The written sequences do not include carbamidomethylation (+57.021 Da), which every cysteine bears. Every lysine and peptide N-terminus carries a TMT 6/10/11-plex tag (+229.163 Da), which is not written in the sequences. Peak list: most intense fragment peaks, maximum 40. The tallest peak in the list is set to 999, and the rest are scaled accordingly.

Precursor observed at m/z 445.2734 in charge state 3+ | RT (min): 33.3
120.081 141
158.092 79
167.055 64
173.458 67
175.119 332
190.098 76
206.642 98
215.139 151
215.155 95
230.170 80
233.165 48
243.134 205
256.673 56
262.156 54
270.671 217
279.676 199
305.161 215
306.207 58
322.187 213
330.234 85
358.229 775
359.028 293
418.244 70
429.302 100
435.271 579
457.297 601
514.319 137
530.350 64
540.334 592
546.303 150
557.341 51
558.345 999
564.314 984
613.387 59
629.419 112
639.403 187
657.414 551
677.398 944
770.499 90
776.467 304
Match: QVTVLELFR
Confidence: 0.99
Other candidates: none in contention
Theoretical neutral mass: 1332.7968 Da; Precursor mass error: +1.2 ppm; Bonds covered: 8 of 8; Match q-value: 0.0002; Precursor neutral mass: 1332.798 Da
Ion assignments:
120.081 141 imm F
158.092 79 y1-NH3
167.055 64 ?
173.458 67 ?
175.119 332 y1
190.098 76 ?
206.642 98 ?
215.139 151 int LE-CO
215.155 95 ?
230.170 80 cleaved tag
233.165 48 ?
243.134 205 int LE
256.673 56 ?
262.156 54 ?
270.671 217 ?
279.676 199 ?
305.161 215 y2-NH3
306.207 58 ?
322.187 213 y2
330.234 85 a1
358.229 775 b1
359.028 293 ?
418.244 70 y3-NH3
429.302 100 a2
435.271 579 y3
457.297 601 b2
514.319 137 ?
530.350 64 a3
540.334 592 b3-H2O
546.303 150 y4-H2O
557.341 51 ?
558.345 999 b3
564.314 984 y4
613.387 59 ?
629.419 112 a4
639.403 187 b4-H2O
657.414 551 b4
677.398 944 y5
770.499 90 b5
776.467 304 y6

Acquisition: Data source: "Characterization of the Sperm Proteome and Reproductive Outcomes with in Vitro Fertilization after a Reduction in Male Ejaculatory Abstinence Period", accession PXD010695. Sampled organism(s): Homo sapiens. The sample: material: sperm from semen; clinical group: normal. Digestion enzyme: trypsin. Tandem mass spectra were obtained on Orbitrap Fusion by means of HCD fragmentation.